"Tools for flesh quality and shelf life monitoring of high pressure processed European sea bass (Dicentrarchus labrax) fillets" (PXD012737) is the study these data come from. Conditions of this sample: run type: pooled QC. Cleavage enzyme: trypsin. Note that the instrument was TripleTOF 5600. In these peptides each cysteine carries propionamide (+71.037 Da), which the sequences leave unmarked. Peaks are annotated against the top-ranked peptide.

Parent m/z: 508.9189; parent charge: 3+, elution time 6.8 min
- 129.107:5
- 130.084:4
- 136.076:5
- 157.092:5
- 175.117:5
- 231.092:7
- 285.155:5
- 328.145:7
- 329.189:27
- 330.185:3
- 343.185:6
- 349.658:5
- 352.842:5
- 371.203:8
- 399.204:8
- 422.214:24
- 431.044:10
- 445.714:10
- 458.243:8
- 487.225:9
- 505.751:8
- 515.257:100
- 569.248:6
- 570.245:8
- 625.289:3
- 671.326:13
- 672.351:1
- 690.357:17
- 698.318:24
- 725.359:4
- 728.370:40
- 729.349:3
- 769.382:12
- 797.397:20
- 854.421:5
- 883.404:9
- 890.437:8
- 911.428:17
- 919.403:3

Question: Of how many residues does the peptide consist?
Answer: 17 residues in total.

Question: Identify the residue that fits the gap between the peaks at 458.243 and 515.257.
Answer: A gap of 57.014 fits glycine (G), residue mass 57.021.

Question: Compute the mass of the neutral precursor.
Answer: The neutral mass is 1523.735 Da, from (m/z − 1.00728) × 3.

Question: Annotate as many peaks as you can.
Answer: 175.117 -> y1, 329.189 -> y3, 458.243 -> y4, 515.257 -> y5, 728.370 -> y8, 487.225 -> b5, 698.318 -> b8, 349.658 -> b8++, 797.397 -> b9, 399.204 -> b9++, 854.421 -> b10, 911.428 -> b11, 505.751 -> b12++, 725.359 -> y16-H2O++

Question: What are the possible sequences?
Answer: GDRGTPGGVGGVGEPGR
How sure: 0.90